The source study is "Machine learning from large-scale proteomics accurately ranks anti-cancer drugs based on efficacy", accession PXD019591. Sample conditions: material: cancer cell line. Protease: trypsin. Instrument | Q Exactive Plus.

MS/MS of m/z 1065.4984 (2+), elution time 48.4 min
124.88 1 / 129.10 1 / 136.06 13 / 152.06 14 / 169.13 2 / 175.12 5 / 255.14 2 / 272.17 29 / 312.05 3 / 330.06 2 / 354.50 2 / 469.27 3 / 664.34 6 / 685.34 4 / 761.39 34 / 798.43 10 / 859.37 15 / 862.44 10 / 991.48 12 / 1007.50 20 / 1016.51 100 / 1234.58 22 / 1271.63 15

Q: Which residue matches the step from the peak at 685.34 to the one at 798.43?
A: Difference 113.09, in line with leucine or isoleucine (L/I) (residue mass 113.08).

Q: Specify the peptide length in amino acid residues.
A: 19 amino acid residues.

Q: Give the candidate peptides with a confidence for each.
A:
1. KGSPVSEIGWETPPPES(+79.97)PR [99%]

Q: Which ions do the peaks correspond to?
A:
175.12 → y1
272.17 → y2
859.37 → y7
469.27 → b5
685.34 → b7
798.43 → b8
1271.63 → b12
664.34 → y6-H3PO4
761.39 → y7-H3PO4
862.44 → y8-H3PO4
991.48 → y9-H3PO4
1234.58 → y11-H3PO4
255.14 → b3-H2O
1016.51 → p-H3PO4(2+)

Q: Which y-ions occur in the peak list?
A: y1, y2 and y7.

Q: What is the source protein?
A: Beta-1-syntrophin (SNTB1, Q13884), residues 203 to 221.